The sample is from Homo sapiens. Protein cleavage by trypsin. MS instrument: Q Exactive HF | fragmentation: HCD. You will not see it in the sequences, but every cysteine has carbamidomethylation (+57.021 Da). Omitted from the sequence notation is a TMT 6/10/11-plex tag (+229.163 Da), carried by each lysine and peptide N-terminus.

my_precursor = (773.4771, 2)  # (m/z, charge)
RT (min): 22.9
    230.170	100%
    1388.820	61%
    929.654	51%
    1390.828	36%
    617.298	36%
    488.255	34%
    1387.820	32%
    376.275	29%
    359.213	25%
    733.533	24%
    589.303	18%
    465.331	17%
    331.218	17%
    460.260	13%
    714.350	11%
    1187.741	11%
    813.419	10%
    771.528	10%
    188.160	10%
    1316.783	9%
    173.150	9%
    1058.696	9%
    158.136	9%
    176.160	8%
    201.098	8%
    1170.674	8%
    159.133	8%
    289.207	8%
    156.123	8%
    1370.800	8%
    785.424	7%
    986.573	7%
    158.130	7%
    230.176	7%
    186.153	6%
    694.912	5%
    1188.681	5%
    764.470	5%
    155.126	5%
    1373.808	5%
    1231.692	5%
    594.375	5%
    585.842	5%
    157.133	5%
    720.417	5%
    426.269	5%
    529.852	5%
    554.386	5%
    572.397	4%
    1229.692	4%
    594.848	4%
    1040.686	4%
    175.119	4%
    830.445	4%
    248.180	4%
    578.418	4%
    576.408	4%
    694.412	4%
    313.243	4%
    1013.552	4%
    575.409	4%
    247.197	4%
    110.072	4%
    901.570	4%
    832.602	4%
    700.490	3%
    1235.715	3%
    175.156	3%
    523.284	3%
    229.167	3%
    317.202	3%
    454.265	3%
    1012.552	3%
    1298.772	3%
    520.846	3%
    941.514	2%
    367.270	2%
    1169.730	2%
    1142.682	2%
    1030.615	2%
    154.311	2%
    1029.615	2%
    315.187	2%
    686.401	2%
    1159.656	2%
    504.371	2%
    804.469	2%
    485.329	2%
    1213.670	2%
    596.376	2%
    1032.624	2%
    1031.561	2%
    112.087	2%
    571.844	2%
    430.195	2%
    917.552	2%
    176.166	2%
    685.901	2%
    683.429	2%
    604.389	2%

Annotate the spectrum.
* 230.170 = tag ion
* 331.218 = a1
* 359.213 = b1
* 376.275 = y1
* 460.260 = a2
* 465.331 = y4²⁺
* 488.255 = b2
* 520.846 = y5-H2O²⁺
* 529.852 = y5²⁺
* 554.386 = internal PVK
* 585.842 = b6²⁺
* 589.303 = a3
* 594.375 = y6²⁺
* 617.298 = b3
* 683.429 = internal EPVK
* 714.350 = b4
* 733.533 = y2
* 764.470 = prec-H2O²⁺
* 785.424 = a5
* 813.419 = b5
* 832.602 = y3
* 929.654 = y4
* 1040.686 = y5-H2O
* 1058.696 = y5
* 1142.682 = a6
* 1169.730 = y6-H2O
* 1170.674 = b6
* 1187.741 = y6

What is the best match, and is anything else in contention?
EEEPVKK (99%)

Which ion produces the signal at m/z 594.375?
Ion: y6²⁺. m/z: 594.375. Corresponds to the last 6 residues (EEPVKK), charge 2+.

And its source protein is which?
Heterogeneous nuclear ribonucleoprotein D0 (HNRNPD, Q14103), residues 232 to 238; it is shared, with other genes numbering 3.

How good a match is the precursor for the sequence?
That is an error of +0.9 ppm, since the calculated m/z is 773.4764.